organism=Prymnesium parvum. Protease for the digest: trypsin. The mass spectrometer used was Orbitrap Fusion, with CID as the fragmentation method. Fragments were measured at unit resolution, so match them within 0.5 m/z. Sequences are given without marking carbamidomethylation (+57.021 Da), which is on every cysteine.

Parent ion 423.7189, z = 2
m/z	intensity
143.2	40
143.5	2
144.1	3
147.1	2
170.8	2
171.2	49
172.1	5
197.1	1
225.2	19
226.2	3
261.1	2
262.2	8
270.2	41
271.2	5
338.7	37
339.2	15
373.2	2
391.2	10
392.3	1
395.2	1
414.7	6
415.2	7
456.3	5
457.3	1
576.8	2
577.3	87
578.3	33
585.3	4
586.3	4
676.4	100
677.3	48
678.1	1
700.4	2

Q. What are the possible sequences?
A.
  GLVWEDK [very high, 99%]

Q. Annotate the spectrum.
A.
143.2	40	a2
143.5	2	?
144.1	3	?
147.1	2	y1
170.8	2	?
171.2	49	b2
172.1	5	?
197.1	1	?
225.2	19	?
226.2	3	?
261.1	2	?
262.2	8	y2
270.2	41	b3
271.2	5	?
338.7	37	y5++
339.2	15	?
373.2	2	?
391.2	10	y3
392.3	1	y3 13C
395.2	1	?
414.7	6	parent-H2O++
415.2	7	?
456.3	5	b4
457.3	1	b4 13C
576.8	2	?
577.3	87	y4
578.3	33	y4 13C
585.3	4	b5
586.3	4	?
676.4	100	y5
677.3	48	y5 13C
678.1	1	?
700.4	2	b6

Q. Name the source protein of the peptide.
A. ferredoxin--NADP(+) reductase (AB1Y20_018307, A0AB34JQG2), residues 339 to 345.

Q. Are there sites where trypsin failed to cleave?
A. None.

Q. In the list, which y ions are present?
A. y1, y2, y3, y4 and y5.

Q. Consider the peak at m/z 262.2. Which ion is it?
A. m/z: 262.2 | Ion: y2 | Description: the last 2 residues (DK), charge 1+